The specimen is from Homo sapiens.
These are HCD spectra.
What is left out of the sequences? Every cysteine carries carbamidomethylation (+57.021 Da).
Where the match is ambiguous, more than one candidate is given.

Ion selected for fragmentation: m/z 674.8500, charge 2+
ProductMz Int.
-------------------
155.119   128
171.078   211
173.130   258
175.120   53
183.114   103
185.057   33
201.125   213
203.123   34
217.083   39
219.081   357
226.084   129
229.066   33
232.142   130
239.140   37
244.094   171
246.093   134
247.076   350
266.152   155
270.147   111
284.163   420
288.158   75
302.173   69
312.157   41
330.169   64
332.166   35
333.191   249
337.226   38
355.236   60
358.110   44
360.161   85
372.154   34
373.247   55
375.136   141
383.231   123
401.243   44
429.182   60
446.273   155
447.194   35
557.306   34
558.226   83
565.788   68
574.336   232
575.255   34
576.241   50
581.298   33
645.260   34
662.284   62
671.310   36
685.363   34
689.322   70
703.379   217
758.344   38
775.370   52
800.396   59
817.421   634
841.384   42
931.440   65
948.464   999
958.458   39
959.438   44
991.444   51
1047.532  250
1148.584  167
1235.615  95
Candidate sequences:
1. LSTVMNEQITGR 0.90
Modifications: none
Chemical formula: C55H97N17O20S
Mass error: +2.8 ppm
Backbone bonds with an ion: 11 of 11
Organism: Homo sapiens
Measured neutral mass: 1347.685 Da
Fragment matches: a2 (173.130) | y1 (175.120) | b2-H2O (183.114) | b2 (201.125) | int NE-H2O (226.084) | y2 (232.142) | int NE (244.094) | int MN (246.093) | int STV-H2O (270.147) | b3-H2O (284.163) | int STV (288.158) | b3 (302.173) | int TVM (332.166) | y3 (333.191) | int NEQ (372.154) | a4 (373.247) | int MNE (375.136) | b4-H2O (383.231) | b4 (401.243) | y4 (446.273) | y5-NH3 (557.306) | y10-H2O^2+ (565.788) | y5 (574.336) | y6-H2O (685.363) | y6 (703.379) | b7-NH3 (758.344) | b7 (775.370) | y7-NH3 (800.396) | y7 (817.421) | y8-NH3 (931.440) | y8 (948.464) | y9 (1047.532) | y10 (1148.584) | y11 (1235.615)